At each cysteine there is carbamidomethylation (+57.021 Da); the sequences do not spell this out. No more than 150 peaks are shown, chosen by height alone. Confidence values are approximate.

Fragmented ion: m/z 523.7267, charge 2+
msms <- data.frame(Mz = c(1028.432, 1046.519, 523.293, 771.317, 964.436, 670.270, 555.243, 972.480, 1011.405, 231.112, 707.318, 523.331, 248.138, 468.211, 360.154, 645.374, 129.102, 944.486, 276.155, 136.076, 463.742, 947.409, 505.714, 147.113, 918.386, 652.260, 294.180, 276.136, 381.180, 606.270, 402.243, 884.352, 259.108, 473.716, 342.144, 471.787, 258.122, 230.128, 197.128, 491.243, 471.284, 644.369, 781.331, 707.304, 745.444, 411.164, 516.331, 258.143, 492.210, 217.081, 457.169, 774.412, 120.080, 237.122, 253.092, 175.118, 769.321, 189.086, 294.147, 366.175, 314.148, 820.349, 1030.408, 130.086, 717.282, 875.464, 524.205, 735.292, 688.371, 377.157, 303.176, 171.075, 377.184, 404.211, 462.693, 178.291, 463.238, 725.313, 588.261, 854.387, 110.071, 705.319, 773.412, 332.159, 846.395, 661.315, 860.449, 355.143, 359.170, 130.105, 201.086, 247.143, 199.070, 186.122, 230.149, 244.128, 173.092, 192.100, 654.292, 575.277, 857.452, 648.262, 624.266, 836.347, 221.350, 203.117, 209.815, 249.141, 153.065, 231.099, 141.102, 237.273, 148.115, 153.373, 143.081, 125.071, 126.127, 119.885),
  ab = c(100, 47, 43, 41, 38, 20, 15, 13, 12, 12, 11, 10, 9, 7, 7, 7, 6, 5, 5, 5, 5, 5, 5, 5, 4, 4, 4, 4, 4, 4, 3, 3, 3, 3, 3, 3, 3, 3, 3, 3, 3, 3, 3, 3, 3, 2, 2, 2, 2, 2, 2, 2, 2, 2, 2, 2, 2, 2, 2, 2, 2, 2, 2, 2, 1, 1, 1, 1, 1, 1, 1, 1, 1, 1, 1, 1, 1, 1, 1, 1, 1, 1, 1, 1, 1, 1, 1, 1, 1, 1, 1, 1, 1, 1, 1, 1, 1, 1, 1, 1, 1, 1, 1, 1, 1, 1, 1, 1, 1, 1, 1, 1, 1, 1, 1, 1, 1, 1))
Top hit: QFTS(fo)SSSM(ox)K
Assignment confidence: strong
Elemental formula: C42H67N11O18S
Calculated mass: 1045.4386 Da
Precursor mass error: +0.2 ppm
Intensity explained: 29%
Backbone bonds with an ion: 8 of 8
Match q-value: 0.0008
Measured neutral mass: 1045.439 Da
Stretches of unproven order: none
Ion assignments: 120.080 imm(F), 129.102 y1-H2O, 130.086 y1-NH3, 130.105 y1-H2O iso1, 147.113 y1, 148.115 y1 iso1, 230.149 y2-CH4SO, 248.138 a2, 249.141 a2 iso1, 258.122 b2-H2O, 259.108 b2-NH3, 276.136 b2, 294.147 y2, 359.170 b3-H2O, 360.154 b3-NH3, 377.157 y7-H2O^2+, 377.184 b3, 381.180 y3, 404.211 y4-CH4SO, 468.211 y4, 491.243 y5-CH4SO, 492.210 b4, 555.243 y5, 606.270 y6-CH4SO, 648.262 b6-H2O, 652.260 y6-H2O, 670.270 y6, 707.318 y7-CH4SO, 735.292 b7-H2O, 771.317 y7, 854.387 y8-CH4SO, 918.386 y8

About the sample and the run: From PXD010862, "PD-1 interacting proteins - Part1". The sample was sourced from Mus musculus. Short-term expanded CD4+ T cells were lysed in n-dodecyl-β-maltoside buffer. Affinity purification was on Strep-Tactin beads with D-biotin elution, then tryptic digestion. Analysis was on an Orbitrap Fusion Lumos using DDA HCD for the spectral library and SWATH-MS for quantification. Experimental condition: material: CD4+ effector T cells; extract: Strep-Tactin affinity purification of PD-1 complexes. The protease used was trypsin. Tandem mass spectra were obtained on Orbitrap Fusion Lumos. Charge deconvolution was applied to those fragments whose charge was readable.